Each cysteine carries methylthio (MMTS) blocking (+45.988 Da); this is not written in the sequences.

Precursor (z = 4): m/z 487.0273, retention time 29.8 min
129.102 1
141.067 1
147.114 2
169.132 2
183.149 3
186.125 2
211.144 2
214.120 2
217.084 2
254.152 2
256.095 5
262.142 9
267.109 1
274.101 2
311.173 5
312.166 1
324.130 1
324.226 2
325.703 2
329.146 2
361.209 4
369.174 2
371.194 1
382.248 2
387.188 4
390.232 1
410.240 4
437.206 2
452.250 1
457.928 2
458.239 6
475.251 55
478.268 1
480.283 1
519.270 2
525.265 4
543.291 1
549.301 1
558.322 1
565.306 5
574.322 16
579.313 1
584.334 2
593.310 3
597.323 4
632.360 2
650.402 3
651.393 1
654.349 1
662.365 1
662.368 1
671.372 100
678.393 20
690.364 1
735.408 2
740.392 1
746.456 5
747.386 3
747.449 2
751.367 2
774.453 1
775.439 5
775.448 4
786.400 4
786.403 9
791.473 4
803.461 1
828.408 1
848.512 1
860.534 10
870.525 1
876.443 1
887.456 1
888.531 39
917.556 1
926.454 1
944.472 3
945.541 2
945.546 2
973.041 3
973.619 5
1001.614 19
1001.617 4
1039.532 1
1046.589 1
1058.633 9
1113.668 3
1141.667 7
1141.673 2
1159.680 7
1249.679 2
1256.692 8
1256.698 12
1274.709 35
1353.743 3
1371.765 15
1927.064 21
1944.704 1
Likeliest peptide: LKEHGLPILGTDPVNVDK, probability 99%
Molecular formula: C87H145N23O27
Calculated mass: 1944.0680 Da
Error: +6.2 ppm
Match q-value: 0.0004
Protein: Carbamoyl phosphate synthase arginine-specific large chain (Tb05.6E7.720, Q57U86)
Location: 1018-1035
Order taken from the database: L1-G5
Explained peaks: y1-18 = 129.102, y1 = 147.114, int LP-28 = 183.149, int VN-28 = 186.125, int LP = 211.144, int VN = 214.120, int TD = 217.084, int GTD-18 = 256.095, y2 = 262.142, int EH = 267.109, int GTD = 274.101, int PVN = 311.173, int EHG = 324.130, int LPI = 324.226, int NVD = 329.146, y3 = 361.209, int LGTD = 387.188, int PVNV = 410.240, b13(3+) = 457.928, y4 = 475.251, int PVNVD = 525.265, b5 = 565.306, y5 = 574.322, int PILGTD = 597.323, a6 = 650.402, y6-17 = 654.349, y6 = 671.372, b6 = 678.393, a7 = 747.449, b7 = 775.448, y7 = 786.400, a8 = 860.534, b8-18 = 870.525, y8 = 887.456, b8 = 888.531, y9-18 = 926.454, y9 = 944.472, parent(2+) = 973.041, a9 = 973.619, b9 = 1001.614, y10-18 = 1039.532, b10 = 1058.633, b11-18 = 1141.673, b11 = 1159.680, y12-18 = 1249.679, b12-18 = 1256.698, b12 = 1274.709, b13-18 = 1353.743, b13 = 1371.765

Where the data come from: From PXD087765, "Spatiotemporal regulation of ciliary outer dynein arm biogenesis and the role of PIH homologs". This sample is of Trypanosoma brucei origin. Sample details: genotype: PIH1D1 RNAi knockdown. The enzyme used for digestion was trypsin. Mass spectrometer: TripleTOF 5600.